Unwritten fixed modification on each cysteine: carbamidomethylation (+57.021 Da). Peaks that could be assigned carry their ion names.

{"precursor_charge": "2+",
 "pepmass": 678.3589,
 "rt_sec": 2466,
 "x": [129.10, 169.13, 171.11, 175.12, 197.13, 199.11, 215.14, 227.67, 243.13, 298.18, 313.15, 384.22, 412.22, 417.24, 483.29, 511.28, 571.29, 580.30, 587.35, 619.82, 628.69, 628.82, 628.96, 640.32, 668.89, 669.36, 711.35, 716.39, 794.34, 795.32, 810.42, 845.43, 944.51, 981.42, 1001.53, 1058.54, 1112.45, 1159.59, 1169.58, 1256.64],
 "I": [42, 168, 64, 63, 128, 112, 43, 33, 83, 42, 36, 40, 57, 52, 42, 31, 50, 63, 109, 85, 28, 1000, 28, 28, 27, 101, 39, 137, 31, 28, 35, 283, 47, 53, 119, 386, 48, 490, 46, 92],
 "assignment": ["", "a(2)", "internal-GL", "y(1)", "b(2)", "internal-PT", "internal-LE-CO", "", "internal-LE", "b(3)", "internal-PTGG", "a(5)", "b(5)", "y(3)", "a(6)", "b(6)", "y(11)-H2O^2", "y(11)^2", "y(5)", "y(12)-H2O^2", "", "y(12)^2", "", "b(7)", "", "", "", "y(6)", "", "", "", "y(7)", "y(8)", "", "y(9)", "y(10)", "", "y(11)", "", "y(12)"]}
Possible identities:
1) VPTGGVEEGLLER (99%)
PTMs: none
Theoretical neutral mass: 1354.7092 Da
Bond coverage: 10 of 12
Precursor neutral mass: 1354.703 Da

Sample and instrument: Organism(s): Homo sapiens. Sample conditions: material: colon biopsy tissue; clinical group: severe ulcerative colitis; treatment: none (no infliximab history). The digest was prepared with trypsin. MS2 spectra: HCD, acquired on Orbitrap Exploris 480.